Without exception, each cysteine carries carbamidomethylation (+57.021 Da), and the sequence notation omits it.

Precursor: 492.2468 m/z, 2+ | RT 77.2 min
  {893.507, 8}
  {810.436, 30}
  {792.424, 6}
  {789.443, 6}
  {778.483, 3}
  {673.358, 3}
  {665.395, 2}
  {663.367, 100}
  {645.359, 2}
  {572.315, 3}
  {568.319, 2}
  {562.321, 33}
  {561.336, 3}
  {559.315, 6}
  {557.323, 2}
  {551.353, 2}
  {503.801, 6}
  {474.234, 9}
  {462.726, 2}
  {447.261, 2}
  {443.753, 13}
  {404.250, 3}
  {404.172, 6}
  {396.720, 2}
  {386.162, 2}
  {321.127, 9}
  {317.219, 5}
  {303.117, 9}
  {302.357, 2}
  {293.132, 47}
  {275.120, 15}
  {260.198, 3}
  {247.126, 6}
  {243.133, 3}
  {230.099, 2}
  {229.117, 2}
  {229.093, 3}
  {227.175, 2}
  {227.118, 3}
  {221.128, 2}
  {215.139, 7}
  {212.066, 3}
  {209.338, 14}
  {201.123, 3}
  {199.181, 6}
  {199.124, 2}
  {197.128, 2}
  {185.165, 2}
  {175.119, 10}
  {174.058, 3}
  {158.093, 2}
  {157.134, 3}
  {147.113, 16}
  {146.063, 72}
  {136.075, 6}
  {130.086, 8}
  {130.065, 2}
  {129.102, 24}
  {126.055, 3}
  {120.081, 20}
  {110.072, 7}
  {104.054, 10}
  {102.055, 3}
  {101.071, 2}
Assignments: 104.054 immonium M; 120.081 immonium F; 129.102 y1-H2O; 130.086 y1-NH3; 146.063 a1; 147.113 y1; 174.058 b1; 260.198 y2; 293.132 a2; 303.117 b2-H2O; 317.219 y3; 321.127 b2; 396.720 y8-H2O++; 404.250 y4; 562.321 y6; 645.359 y7-H2O; 663.367 y7; 792.424 y8-H2O; 810.436 y8
Possible sequences: {"[+42.0106]-MFTASSGIK": "99%"}
Mods: acetylation on the N-terminus | Calculated monoisotopic mass: 982.4794 Da | Organism: Homo sapiens | Neutral mass: 982.479 Da

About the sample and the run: Sampled organism(s): Homo sapiens. Conditions of this sample: material: cultured breast cancer cells. The protease here was trypsin. Fragmentation: HCD.